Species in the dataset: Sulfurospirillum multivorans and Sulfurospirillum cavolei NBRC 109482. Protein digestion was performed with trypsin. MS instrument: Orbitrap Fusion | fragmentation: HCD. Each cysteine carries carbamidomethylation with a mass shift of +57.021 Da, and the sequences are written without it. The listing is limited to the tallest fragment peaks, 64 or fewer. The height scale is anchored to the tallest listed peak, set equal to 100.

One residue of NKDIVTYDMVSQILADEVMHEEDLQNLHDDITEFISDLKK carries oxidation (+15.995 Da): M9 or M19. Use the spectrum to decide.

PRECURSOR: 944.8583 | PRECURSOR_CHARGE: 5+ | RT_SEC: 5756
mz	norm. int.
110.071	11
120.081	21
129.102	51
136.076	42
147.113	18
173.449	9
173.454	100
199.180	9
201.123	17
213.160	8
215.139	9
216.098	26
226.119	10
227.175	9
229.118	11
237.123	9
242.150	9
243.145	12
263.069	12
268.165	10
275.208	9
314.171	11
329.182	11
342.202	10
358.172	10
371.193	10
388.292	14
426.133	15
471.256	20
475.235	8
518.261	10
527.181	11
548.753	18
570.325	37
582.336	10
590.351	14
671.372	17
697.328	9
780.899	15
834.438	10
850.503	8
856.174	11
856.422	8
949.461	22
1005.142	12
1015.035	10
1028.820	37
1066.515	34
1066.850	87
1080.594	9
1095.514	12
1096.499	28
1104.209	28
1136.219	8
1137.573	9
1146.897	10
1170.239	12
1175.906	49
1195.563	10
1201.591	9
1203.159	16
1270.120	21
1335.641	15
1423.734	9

The peptide is NKDIVTYDM(ox)VSQILADEVMHEEDLQNLHDDITEFISDLKK, with the modification on M9. On the basis of y26^3+ at 1028.820, y27^3+ at 1066.515 and y30^3+ at 1175.906, the site that fits is M9, not M19.

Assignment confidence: near certain
Peaks accounted for:
y27^3+ M+1 1066.850
y1-H2O 129.102
y30^3+ 1175.906
imm. Y 136.076
b5 570.325
y26^3+ 1028.820
y27^3+ 1066.515
y28^3+ 1104.209
b9 1096.499
int(SQ) 216.098
b8 949.461
y21^2+ 1270.120
imm. F 120.081
b4 471.256
y1 147.113
b9^2+ 548.753
b6 671.372
int(VT) 201.123
y22^2+ 1335.641
y13^2+ 780.899
int(YDM(ox)) 426.133
y5 590.351
y3 388.292
int(DM(ox)) 263.069
y25^3+ 1005.142
b2 243.145
int(DI) 229.118
int(TYDM(ox)) 527.181
int(SQI) 329.182
imm. H 110.071
y29^3+ 1146.897
b10 1195.563
b7 834.438
b3 358.172
b2-NH3 226.119
y17^2+ 1015.035
y12 1423.734
y2 275.208
y9 1080.594
y20^2+ 1201.591
int(QI) 242.150
int(IL-CO) 199.180
int(IL) 227.175
int(IT) 215.139
b8^2+ 475.235
int(IV) 213.160
y7 850.503